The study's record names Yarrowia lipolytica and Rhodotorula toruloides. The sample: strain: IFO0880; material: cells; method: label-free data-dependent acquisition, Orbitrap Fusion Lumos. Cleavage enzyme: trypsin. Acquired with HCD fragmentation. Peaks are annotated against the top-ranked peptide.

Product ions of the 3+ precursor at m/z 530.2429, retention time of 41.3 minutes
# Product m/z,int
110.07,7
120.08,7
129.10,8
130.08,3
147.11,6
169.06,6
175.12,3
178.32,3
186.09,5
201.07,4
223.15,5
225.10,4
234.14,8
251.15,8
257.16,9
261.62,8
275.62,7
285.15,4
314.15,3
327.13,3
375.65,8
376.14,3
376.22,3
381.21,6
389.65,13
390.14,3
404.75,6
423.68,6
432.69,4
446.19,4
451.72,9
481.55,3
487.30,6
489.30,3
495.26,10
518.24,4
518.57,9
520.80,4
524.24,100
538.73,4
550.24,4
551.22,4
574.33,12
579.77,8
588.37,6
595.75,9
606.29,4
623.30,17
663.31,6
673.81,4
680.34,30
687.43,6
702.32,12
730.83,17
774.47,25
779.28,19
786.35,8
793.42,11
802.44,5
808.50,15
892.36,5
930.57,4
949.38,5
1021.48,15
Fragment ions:
147.11: y1
234.14: y2
381.21: y3
495.26: y4
680.34: y6
793.42: y7
1021.48: y8
579.77: y9++
673.81: y11++
702.32: y12++
730.83: y13++
186.09: b2
129.10: y1-H2O
130.08: y1-NH3
606.29: y5-NH3
663.31: y6-NH3
169.06: b2-NH3
225.10: b3-H2O
327.13: b4-NH3
550.24: b6-H2O
551.22: b6-NH3
275.62: b6-H2O++
779.28: b7-NH3
389.65: b7-H2O++
390.14: b7-NH3++
892.36: b8-NH3
446.19: b8-H2O++
949.38: b9-NH3
538.73: b10-H2O++
595.75: b11-H2O++
524.24: precursor-H2O+++
110.07: imm H
120.08: imm F
Proposed peptide: QGGTSHC[Nethylmaleimide]LGQNFSK (0.99)
Molecular formula: C66H101N21O23S
Error: -2.0 ppm
Share of listed intensity explained: 63%
Cleavages seen: 11 of 13
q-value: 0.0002
Precursor neutral mass: 1587.707 Da